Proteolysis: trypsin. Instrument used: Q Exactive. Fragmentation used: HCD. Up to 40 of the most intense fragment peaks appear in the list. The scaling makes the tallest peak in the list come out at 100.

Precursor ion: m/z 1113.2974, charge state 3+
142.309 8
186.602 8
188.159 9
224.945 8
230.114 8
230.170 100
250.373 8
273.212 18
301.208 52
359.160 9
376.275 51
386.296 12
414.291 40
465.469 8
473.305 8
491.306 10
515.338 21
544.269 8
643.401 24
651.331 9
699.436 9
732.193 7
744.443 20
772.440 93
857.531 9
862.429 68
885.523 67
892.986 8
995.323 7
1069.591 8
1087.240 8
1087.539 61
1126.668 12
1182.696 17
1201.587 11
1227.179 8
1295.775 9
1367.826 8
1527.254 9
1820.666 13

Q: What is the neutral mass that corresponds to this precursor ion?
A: Multiplying (m/z − 1.00728) by 3 gives a neutral mass of 3336.870 Da.

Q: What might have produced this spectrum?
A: {"(+229.16)-AITQELPSLLGSIGLGK(+229.16)NPGAPNC(+57.02)DK(+229.16)": 0.99}

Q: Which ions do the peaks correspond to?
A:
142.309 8 ?
186.602 8 ?
188.159 9 ?
224.945 8 ?
230.114 8 internal TQ
230.170 100 intact tag
250.373 8 ?
273.212 18 a1
301.208 52 b1
359.160 9 internal TQE
376.275 51 y1
386.296 12 a2
414.291 40 b2
465.469 8 ?
473.305 8 ?
491.306 10 y2
515.338 21 b3
544.269 8 y8^2
643.401 24 b4
651.331 9 y3
699.436 9 ?
732.193 7 ?
744.443 20 a5
772.440 93 b5
857.531 9 a6
862.429 68 y5
885.523 67 b6
892.986 8 ?
995.323 7 ?
1069.591 8 ?
1087.240 8 ?
1087.539 61 y8
1126.668 12 ?
1182.696 17 b9
1201.587 11 y9
1227.179 8 y20^2
1295.775 9 b10
1367.826 8 ?
1527.254 9 ?
1820.666 13 ?

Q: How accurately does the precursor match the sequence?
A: The m/z should be 1113.2967 in theory, so the error is +0.6 ppm.

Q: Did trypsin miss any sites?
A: 1, C-terminal to K17.

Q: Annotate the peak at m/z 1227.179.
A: That's y20^2 at m/z 1227.179, in other words the last 20 residues (PSLLGSIGLGKNPGAPNCDK), charge 2+.